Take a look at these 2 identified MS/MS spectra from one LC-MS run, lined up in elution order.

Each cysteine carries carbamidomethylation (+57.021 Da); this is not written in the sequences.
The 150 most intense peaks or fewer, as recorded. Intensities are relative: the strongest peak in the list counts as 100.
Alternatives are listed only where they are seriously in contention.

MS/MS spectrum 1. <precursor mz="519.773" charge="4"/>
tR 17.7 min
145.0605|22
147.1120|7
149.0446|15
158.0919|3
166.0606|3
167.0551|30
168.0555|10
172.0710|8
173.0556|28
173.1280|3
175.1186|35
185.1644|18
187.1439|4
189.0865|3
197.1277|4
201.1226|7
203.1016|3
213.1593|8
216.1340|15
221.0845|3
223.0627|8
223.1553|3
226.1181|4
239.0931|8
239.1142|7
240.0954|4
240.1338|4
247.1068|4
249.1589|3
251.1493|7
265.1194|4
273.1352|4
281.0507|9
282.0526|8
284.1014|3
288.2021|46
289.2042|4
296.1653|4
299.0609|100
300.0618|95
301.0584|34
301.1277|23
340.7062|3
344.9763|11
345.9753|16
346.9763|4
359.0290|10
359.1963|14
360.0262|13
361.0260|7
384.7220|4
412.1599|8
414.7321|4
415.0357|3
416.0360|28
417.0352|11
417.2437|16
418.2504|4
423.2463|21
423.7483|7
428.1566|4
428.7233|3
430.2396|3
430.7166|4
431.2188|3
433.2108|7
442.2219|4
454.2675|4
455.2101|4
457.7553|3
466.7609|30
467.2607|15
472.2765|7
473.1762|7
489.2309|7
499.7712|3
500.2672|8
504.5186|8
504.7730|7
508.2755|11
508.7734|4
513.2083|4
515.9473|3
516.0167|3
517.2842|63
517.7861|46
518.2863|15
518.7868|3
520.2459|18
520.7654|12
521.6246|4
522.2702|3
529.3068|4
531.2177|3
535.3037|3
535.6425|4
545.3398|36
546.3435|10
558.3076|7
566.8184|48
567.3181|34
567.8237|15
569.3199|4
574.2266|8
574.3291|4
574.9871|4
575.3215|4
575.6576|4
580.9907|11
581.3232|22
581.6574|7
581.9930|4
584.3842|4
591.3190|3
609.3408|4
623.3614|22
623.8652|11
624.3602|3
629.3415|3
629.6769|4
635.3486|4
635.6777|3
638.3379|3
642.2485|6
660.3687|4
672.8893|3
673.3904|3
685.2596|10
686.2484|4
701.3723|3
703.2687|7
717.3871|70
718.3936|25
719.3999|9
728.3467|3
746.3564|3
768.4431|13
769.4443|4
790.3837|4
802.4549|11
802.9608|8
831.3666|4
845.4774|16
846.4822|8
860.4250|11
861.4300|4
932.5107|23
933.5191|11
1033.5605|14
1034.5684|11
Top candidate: [Carbamyl]-EYHTEKLVTSKGDKELR, very high
Molecular formula: C89H146N26O31; Backbone bonds with an ion: 16 of 16
Assignments:
145.0605  a1
158.0919  y1-NH3
173.0556  b1
173.1280  int VT-CO
175.1186  y1
185.1644  int LV-CO
189.0865  int TS
201.1226  int VT
213.1593  int LV
216.1340  int SK
239.1142  int HT
273.1352  int YH-CO
288.2021  y2
289.2042  y2 iso1
301.1277  int YH
359.1963  y6++
414.7321  y7-NH3++
417.2437  y3
418.2504  y3 iso1
423.2463  y7++
423.7483  y7++ iso1
457.7553  y8-H2O++
466.7609  y8++
467.2607  y8++ iso1
472.2765  int TEKL
473.1762  b3
508.2755  y9-H2O++
508.7734  y9-H2O++ iso1
517.2842  y9++
517.7861  y9++ iso1
518.2863  y9++ iso2
518.7868  y9++ iso3
531.2177  int YHTE
535.3037  y14+++
535.6425  y14+++ iso1
545.3398  y4
546.3435  y4 iso1
558.3076  y10-NH3++
566.8184  y10++
567.3181  y10++ iso1
567.8237  y10++ iso2
574.2266  b4
580.9907  y15+++
581.3232  y15+++ iso1
581.6574  y15+++ iso2
581.9930  y15+++ iso3
623.3614  y11++
623.8652  y11++ iso1
635.3486  y16+++
635.6777  y16+++ iso1
660.3687  y5
685.2596  b5-H2O
703.2687  b5
717.3871  y6
718.3936  y6 iso1
719.3999  y6 iso2
802.4549  y14++
802.9608  y14++ iso1
831.3666  b6
845.4774  y7
846.4822  y7 iso1
932.5107  y8
933.5191  y8 iso1
1033.5605  y9
1034.5684  y9 iso1

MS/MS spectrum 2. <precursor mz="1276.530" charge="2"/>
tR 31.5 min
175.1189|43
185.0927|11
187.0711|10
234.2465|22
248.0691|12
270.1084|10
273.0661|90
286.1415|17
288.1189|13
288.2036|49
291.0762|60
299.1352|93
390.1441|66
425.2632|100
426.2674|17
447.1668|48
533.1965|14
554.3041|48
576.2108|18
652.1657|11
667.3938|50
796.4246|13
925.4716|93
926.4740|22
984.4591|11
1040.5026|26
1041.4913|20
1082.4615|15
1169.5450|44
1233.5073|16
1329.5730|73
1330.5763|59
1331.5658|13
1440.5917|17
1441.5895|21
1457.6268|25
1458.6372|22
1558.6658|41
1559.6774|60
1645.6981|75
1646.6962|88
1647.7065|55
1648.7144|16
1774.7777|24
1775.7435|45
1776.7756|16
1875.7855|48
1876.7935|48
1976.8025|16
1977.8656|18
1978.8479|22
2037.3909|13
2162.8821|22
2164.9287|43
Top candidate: [Carbamyl]-SCVGETTESTQCEDEELEHLR, very high
Molecular formula: C99H158N30O45S2; Backbone bonds with an ion: 19 of 20
Assignments:
175.1189  y1
187.0711  int GE
270.1084  int GET-H2O
273.0661  b2-H2O
286.1415  int VGE
288.1189  int GET
288.2036  y2
291.0762  b2
390.1441  b3
425.2632  y3
426.2674  y3 iso1
447.1668  b4
554.3041  y4
576.2108  b5
667.3938  y5
796.4246  y6
925.4716  y7
926.4740  y7 iso1
1040.5026  y8
1169.5450  y9
1329.5730  y10
1330.5763  y10 iso1
1440.5917  y11-NH3
1441.5895  y11-NH3 iso1
1457.6268  y11
1458.6372  y11 iso1
1558.6658  y12
1559.6774  y12 iso1
1645.6981  y13
1646.6962  y13 iso1
1647.7065  y13 iso2
1648.7144  y13 iso3
1774.7777  y14
1875.7855  y15
1876.7935  y15 iso1
2162.8821  y18

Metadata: Source organism: Homo sapiens. Experimental condition: material: lung tissue; clinical group: adjacent non-tumor lung; method: label-free LC-MS/MS, Q Exactive, basic reversed-phase fractionation; fraction: bRPLC fraction 06. The digesting enzyme was trypsin. The method of fragmentation was HCD.